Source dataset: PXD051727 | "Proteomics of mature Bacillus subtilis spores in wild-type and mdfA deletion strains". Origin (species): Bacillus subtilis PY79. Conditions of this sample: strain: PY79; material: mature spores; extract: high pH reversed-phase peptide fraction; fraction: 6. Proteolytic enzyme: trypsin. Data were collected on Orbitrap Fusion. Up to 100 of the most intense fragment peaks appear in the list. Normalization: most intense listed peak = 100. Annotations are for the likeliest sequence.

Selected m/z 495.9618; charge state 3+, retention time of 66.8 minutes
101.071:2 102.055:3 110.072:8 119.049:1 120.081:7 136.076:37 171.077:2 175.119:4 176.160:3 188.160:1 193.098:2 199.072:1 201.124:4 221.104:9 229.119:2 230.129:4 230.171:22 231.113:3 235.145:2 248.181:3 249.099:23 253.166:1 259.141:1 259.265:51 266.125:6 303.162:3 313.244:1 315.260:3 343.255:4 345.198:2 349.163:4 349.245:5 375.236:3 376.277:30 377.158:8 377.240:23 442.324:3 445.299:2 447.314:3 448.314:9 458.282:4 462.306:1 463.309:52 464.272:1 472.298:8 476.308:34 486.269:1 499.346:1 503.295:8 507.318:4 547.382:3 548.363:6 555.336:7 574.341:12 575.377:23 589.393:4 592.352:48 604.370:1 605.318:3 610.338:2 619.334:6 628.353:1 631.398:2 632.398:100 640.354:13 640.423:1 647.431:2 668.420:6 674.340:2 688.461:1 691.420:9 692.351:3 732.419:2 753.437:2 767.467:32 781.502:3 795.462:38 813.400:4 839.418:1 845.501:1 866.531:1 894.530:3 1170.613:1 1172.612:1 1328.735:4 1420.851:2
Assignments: 376.277 is y1, 463.309 is y2, 592.352 is y3, 691.420 is y4, 377.240 is b1, 476.308 is b2, 575.377 is b3, 632.398 is b4, 795.462 is b5, 894.530 is b6, 445.299 is y2-H2O, 574.341 is y3-H2O, 349.245 is a1, 448.314 is a2, 547.382 is a3, 767.467 is a5, 866.531 is a6, 201.124 is internal VE-CO, 229.119 is internal VE, 102.055 is immonium E, 120.081 is immonium F, 136.076 is immonium Y, 230.171 is intact tag
Candidates, best first:
  (+229.16)-FVVGYVESK(+229.16) (confidence 99%)
Modifications: a TMT 6/10/11-plex tag on the N-terminus and a TMT 6/10/11-plex tag on K9
Explained intensity: 65%
From protein: Putative tRNA-binding protein YtpR (ytpR, O34943)
Neutral mass: 1484.864 Da
Likely interfering peptide: (+229.16)-IEM(+15.99)LLHQVTR (3+), giving 175.119 is y1, 375.236 is y3, 472.298 is b2, 503.295 is y4, 619.334 is b3, 640.354 is y5, 732.419 is b4, 753.437 is y6, 845.501 is b5